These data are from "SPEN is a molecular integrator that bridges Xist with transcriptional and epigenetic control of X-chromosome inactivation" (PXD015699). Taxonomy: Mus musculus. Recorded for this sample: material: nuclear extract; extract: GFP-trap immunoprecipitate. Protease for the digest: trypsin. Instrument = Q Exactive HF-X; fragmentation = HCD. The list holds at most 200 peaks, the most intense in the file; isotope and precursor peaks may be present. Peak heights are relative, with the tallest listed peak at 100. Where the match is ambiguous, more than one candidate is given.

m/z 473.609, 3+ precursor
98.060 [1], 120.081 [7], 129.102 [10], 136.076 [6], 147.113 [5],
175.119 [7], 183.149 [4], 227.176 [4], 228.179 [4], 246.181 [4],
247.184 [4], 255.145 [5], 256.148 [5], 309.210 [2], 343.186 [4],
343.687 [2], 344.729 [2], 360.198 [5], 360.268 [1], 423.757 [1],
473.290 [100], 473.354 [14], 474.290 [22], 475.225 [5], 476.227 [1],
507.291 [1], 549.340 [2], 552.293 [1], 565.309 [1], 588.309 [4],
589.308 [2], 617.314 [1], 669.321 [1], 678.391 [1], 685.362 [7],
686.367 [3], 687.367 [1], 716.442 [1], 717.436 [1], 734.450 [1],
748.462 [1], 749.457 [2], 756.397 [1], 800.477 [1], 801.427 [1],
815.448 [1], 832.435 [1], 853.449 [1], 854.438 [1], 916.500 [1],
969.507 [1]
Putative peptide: QVKPLPAPLDGQR 99%
Mods: none
Molecular formula: C63H107N19O18
Calculated monoisotopic mass: 1417.8041 Da
Cleavages seen: 7 of 12
Protein match: U4/U6 small nuclear ribonucleoprotein Prp31 (Prpf31, Q8CCF0)
Protein positions: 339-351
Organism: Mus musculus
Order taken from the database: Q1-L5, G11-Q12
Annotation:
m/z 175.119: y(1)
m/z 343.186: y(6)^2+
m/z 343.687: y(6)^2+ isotope
m/z 360.198: y(3)
m/z 475.225: y(4)
m/z 476.227: y(4) isotope
m/z 549.340: b(5)-NH3
m/z 588.309: y(5)
m/z 589.308: y(5) isotope
m/z 685.362: y(6)
m/z 686.367: y(6) isotope
m/z 687.367: y(6) 2nd isotope
m/z 716.442: b(7)-H2O
m/z 717.436: b(7)-NH3
m/z 734.450: b(7)
m/z 756.397: y(7)
m/z 853.449: y(8)